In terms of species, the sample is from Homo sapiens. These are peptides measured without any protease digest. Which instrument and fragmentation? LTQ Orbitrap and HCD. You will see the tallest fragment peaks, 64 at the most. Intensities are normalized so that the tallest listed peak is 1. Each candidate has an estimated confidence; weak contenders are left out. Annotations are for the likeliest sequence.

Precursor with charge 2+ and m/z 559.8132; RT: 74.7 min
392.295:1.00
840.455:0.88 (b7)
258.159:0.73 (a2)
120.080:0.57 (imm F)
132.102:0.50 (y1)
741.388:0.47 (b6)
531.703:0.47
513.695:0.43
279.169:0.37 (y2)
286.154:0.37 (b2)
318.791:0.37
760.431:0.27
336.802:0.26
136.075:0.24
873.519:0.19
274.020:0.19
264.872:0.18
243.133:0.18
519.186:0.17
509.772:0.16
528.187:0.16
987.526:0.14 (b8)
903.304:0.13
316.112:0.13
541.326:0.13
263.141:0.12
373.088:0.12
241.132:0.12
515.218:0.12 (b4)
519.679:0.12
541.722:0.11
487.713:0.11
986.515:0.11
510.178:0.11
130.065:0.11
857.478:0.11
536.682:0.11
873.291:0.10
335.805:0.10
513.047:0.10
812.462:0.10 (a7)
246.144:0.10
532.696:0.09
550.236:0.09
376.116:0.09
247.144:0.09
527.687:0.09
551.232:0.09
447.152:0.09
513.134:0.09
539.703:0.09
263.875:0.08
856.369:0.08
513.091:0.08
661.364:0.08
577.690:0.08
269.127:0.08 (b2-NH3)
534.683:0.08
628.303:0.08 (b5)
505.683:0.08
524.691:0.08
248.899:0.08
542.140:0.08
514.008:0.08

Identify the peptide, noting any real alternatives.
ERNDLIVFL
Conf.: 0.98
Also possible: none close

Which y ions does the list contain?
y1 and y2.